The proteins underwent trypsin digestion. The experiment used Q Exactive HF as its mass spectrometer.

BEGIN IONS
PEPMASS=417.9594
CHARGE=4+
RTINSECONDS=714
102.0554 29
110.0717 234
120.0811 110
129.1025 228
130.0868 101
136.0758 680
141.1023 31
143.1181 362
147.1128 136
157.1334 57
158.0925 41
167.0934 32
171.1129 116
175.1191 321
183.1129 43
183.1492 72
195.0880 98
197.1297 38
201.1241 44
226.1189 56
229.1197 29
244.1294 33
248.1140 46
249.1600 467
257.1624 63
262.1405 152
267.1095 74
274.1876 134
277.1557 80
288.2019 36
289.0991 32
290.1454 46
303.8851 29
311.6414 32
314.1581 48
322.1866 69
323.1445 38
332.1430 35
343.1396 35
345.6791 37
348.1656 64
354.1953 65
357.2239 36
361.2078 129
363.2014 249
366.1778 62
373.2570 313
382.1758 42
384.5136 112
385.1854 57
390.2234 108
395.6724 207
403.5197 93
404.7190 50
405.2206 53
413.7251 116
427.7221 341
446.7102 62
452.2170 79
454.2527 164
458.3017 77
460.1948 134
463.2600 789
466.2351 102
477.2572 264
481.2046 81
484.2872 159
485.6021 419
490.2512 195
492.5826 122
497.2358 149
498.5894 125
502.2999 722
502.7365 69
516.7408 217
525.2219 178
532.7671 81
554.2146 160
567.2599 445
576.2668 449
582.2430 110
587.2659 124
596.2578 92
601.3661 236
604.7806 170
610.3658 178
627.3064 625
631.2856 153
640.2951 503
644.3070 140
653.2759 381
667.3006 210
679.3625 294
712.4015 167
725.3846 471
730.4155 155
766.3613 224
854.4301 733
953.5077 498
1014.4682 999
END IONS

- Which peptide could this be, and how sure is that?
  LYLAGHGC[Carbamidomethyl]AVHEVDK - 95%

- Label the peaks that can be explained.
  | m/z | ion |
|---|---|
| 147.1128 | y1 |
| 262.1405 | y2 |
| 361.2078 | y3 |
| 490.2512 | y4 |
| 627.3064 | y5 |
| 314.1581 | y5²⁺ |
| 1014.4682 | y9 |
| 576.2668 | y10²⁺ |
| 384.5136 | y10³⁺ |
| 604.7806 | y11²⁺ |
| 403.5197 | y11³⁺ |
| 640.2951 | y12²⁺ |
| 277.1557 | b2 |
| 129.1025 | y1-H2O |
| 130.0868 | y1-NH3 |
| 244.1294 | y2-H2O |
| 567.2599 | y10-H2O²⁺ |
| 631.2856 | y12-H2O²⁺ |
| 249.1600 | a2 |
| 289.0991 | int. GC[Carbamidomethyl]A |
| 323.1445 | int. AGHG |
| 348.1656 | int. VHE-H2O |
| 366.1778 | int. VHE |
| 481.2046 | int. HEVD |
| 102.0554 | Imm-E |
| 110.0717 | Imm-H |
| 136.0758 | Imm-Y |

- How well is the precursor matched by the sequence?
  Error -0.3 ppm vs. calculated m/z 417.9595.

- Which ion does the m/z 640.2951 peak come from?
  The ion at m/z 640.2951 is y12²⁺, corresponding to the last 12 residues (AGHGCAVHEVDK), charge 2+.

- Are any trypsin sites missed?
  No, none.